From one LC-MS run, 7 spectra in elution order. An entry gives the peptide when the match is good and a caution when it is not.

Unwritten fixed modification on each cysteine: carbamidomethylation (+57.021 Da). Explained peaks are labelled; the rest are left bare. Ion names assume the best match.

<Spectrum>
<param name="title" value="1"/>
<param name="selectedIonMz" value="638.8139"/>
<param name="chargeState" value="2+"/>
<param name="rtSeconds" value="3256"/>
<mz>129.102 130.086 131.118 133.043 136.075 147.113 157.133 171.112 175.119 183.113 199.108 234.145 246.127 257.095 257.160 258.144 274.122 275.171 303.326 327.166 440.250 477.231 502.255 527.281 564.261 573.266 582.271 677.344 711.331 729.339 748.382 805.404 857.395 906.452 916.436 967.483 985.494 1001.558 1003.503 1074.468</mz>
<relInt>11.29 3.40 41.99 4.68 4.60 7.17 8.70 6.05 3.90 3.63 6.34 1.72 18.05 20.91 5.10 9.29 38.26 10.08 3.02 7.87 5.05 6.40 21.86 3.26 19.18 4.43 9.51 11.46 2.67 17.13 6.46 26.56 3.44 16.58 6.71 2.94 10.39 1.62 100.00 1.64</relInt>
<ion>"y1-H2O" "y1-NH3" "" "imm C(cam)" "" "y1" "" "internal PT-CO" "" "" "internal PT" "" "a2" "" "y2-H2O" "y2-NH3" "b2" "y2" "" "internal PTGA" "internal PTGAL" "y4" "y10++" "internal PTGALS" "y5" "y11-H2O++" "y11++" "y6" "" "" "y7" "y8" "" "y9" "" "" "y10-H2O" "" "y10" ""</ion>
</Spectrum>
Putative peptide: ICPTGALSSN(+0.98)QK
Match probability: 0.98
Modifications: deamidation on N10
Backbone bonds with an ion: 10 of 11

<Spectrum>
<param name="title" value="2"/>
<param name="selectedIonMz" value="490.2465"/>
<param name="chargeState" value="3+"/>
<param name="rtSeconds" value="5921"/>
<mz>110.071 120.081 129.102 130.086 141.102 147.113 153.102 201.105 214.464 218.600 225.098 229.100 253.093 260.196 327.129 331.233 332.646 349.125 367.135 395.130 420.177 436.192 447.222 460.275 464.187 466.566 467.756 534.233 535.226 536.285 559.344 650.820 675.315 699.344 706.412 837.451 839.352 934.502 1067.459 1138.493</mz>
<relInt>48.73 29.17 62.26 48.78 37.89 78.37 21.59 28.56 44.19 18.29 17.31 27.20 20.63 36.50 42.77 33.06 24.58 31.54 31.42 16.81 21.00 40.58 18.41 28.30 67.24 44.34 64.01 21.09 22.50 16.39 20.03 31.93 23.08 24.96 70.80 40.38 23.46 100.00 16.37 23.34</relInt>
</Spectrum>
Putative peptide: none found

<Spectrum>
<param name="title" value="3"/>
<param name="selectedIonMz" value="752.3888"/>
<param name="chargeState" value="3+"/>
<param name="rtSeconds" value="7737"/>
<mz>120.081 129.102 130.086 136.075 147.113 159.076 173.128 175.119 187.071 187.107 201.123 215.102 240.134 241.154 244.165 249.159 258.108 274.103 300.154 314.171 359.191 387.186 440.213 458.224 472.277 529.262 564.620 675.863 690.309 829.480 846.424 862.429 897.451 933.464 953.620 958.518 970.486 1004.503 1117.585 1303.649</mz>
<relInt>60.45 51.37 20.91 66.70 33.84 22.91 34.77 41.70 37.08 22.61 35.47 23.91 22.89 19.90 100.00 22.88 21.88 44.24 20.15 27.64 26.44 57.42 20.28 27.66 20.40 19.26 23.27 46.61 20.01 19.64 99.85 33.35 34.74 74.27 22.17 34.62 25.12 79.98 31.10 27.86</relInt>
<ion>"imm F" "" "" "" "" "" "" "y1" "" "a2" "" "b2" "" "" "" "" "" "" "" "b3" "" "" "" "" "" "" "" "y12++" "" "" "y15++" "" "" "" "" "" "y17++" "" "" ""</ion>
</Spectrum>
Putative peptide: VDVFTPEDHVGDVIGDLNRR with an M+2 precursor
Match probability: 0.75

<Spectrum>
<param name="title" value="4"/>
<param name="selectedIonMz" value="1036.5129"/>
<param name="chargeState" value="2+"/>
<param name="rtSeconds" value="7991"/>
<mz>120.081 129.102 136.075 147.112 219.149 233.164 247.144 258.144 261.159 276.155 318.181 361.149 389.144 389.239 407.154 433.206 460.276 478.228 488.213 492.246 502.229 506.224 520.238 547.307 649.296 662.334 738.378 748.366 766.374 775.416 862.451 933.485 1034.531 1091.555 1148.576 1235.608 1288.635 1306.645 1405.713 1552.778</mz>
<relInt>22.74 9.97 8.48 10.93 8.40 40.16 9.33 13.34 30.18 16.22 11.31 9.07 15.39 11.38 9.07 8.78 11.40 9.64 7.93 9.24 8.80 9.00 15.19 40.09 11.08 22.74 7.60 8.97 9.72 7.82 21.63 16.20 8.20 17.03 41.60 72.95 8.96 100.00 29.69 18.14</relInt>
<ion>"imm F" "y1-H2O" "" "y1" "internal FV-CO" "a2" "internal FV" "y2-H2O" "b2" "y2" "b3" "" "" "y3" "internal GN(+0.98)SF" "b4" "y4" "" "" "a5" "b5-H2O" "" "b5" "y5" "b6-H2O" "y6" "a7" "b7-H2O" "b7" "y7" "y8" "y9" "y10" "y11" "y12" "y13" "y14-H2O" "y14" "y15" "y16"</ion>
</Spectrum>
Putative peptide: FLGN(+0.98)SFVASGGTASLDSAIEK
Match probability: 0.98
Modifications: deamidation on N4
Backbone bonds with an ion: 19 of 20

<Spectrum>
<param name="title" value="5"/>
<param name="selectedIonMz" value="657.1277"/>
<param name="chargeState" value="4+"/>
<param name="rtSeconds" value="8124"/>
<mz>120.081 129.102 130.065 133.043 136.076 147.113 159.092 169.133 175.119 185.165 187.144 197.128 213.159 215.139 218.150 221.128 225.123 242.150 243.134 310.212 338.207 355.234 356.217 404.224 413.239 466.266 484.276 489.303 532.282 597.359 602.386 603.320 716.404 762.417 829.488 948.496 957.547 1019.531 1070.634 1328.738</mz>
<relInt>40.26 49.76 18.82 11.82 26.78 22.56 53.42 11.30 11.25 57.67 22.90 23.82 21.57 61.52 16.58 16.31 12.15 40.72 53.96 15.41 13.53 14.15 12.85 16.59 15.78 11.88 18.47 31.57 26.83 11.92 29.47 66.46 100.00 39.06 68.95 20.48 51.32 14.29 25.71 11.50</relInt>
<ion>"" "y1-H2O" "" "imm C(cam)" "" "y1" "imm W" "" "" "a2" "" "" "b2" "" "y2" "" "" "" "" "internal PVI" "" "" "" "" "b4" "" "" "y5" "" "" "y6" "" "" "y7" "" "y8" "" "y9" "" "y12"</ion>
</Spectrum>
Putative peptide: VIEAIKN(+0.98)GQITKPVIAWCIGTIAK with an M+1 precursor
Match probability: 0.85
Modifications: deamidation on N7
Backbone bonds with an ion: 10 of 23

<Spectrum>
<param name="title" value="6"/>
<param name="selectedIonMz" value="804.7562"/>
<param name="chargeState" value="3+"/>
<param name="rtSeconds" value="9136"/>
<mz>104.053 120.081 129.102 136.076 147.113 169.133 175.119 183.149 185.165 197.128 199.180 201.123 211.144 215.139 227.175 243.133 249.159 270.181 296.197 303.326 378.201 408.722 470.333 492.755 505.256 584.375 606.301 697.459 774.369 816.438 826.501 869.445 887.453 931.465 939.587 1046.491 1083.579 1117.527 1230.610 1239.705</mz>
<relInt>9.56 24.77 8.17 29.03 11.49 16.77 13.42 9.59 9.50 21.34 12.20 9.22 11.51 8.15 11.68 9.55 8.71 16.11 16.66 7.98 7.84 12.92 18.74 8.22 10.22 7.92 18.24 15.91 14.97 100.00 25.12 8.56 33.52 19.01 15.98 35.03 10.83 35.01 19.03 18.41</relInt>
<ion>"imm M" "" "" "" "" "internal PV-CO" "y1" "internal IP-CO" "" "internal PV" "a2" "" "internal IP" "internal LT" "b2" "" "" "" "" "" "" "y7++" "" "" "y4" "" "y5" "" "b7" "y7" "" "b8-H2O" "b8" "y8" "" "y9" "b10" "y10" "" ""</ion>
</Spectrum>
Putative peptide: LLMEETGIPVIVADDPLTCVAR
Match probability: 0.45
Not ruled out: LLMEETGIPVVIADDPLTCVAR, 0.40
The fragments do not clearly separate these candidates.

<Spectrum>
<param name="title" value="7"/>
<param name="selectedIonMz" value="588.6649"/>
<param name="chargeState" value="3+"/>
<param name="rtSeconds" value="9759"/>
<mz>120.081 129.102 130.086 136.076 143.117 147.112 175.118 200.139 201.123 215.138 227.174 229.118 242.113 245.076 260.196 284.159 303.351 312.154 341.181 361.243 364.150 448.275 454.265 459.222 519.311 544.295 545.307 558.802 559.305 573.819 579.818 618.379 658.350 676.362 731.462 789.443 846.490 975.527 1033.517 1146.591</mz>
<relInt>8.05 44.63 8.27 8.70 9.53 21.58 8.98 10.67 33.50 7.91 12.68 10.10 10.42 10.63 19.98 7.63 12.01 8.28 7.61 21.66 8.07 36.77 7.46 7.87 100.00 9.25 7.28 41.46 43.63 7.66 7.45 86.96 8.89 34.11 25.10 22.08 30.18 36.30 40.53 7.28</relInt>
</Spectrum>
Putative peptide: not identified

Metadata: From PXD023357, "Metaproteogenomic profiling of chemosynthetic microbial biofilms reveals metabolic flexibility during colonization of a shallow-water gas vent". Metaproteogenomic study of filamentous chemosynthetic microbial biofilms at a shallow-water CO2/H2S gas vent, comparing a young biofilm (grown 4 days on glass slides) with an established filament community on rocks. One sample of each stage was analysed by label-free metaproteomics, with metagenomes used for protein identification. Conditions of this sample: organism: microbial mat metagenome (Epsilon- and Gammaproteobacteria); material: filamentous microbial biofilm; setting: shallow-water marine gas vent, about 3 m depth; extract: total protein, Laemmli buffer and urea, in-gel trypsin digest; method: label-free nanoLC-MS/MS, C18, Q Exactive HF, data-dependent acquisition. Digestion: trypsin.